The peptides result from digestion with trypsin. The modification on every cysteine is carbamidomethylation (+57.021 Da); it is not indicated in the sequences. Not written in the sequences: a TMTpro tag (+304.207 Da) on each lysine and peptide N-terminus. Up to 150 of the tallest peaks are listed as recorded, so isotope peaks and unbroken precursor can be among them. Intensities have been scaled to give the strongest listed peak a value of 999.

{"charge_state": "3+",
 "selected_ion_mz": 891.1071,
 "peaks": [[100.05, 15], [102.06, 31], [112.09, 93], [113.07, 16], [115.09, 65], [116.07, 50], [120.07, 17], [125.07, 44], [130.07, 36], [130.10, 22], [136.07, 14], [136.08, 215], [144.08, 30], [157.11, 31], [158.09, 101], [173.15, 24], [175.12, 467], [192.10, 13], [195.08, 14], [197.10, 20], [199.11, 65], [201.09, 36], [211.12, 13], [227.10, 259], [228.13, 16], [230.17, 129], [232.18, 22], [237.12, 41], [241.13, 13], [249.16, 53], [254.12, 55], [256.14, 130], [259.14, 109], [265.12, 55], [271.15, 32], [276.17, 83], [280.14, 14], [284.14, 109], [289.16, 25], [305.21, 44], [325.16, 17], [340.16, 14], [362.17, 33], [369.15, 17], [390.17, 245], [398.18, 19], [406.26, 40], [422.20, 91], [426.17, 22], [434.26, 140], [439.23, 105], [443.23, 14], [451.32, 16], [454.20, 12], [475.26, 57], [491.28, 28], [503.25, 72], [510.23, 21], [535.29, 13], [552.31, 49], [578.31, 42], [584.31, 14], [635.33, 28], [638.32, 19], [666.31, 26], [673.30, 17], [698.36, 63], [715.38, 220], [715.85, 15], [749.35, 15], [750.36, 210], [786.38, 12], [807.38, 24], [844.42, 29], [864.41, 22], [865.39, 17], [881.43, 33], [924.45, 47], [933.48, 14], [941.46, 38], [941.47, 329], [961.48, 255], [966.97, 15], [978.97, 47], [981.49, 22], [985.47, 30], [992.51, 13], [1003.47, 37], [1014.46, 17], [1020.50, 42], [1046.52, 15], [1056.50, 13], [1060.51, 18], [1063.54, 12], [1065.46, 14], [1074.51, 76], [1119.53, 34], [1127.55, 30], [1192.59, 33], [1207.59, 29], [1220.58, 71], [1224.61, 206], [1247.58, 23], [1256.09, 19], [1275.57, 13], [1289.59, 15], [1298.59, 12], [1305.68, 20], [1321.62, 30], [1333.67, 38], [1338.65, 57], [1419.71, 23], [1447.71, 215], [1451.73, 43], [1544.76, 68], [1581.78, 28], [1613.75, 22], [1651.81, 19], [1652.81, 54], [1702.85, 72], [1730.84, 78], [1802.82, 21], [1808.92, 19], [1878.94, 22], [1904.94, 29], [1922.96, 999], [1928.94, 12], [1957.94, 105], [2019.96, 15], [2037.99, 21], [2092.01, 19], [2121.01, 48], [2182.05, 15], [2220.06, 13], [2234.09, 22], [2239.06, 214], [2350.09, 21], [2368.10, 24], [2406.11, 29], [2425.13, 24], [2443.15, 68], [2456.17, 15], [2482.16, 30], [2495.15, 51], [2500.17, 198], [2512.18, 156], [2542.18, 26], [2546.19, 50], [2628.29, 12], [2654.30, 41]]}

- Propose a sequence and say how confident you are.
  EGSGDGGRAELNPWPEYIYTR, probability 0.99

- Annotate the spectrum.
  175.12 [y1], 276.17 [y2], 439.23 [y3], 552.31 [y4], 715.38 [y5], 844.42 [y6], 941.47 [y7], 1127.55 [y8], 1224.61 [y9], 1338.65 [y10], 1451.73 [y11], 1651.81 [y13], 961.48 [y16(2+)], 1119.53 [y20(2+)], 434.26 [b1], 491.28 [b2], 578.31 [b3], 635.33 [b4], 750.36 [b5], 807.38 [b6], 864.41 [b7], 1020.50 [b8], 1220.58 [b10], 1333.67 [b11], 1447.71 [b12], 1544.76 [b13], 1730.84 [b14], 978.97 [b16(2+)], 1060.51 [b17(2+)], 157.11 [y1-H2O], 158.09 [y1-NH3], 259.14 [y2-NH3], 422.20 [y3-NH3], 535.29 [y4-NH3], 698.36 [y5-NH3], 924.45 [y7-NH3], 1321.62 [y10-NH3], 1904.94 [y16-NH3], 2019.96 [y17-NH3], 2220.06 [y20-H2O], 1003.47 [b8-NH3], 1074.51 [b9-NH3], 715.85 [b12-NH3(2+)], 406.26 [a1], 992.51 [a8], 1192.59 [a10], 1305.68 [a11], 1419.71 [a12], 1702.85 [a14], 199.11 [int(PE-CO)], 201.09 [int(AE)], 227.10 [int(PE)], 228.13 [int(LN)], 237.12 [int(YT-CO)], 256.14 [int(PW-CO)], 265.12 [int(YT)], 271.15 [int(GGR)], 284.14 [int(PW)], 390.17 [int(PEY)], 398.18 [int(NPW)], 503.25 [int(PEYI)], 510.23 [int(PWPE)], 666.31 [int(PEYIY)], 673.30 [int(PWPEY)], 786.38 [int(PWPEYI)], 102.06 [immonium E], 112.09 [immonium R-NH3], 136.08 [immonium Y], 305.21 [cleaved tag]

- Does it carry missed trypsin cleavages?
  Yes; the enzyme missed 1, after R8.

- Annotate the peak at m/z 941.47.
  The peak at m/z 941.47 is y7: the last 7 residues (PEYIYTR), charge 1+.

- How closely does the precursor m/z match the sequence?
  Taking 891.1072 as the calculated m/z, the error equals -0.2 ppm.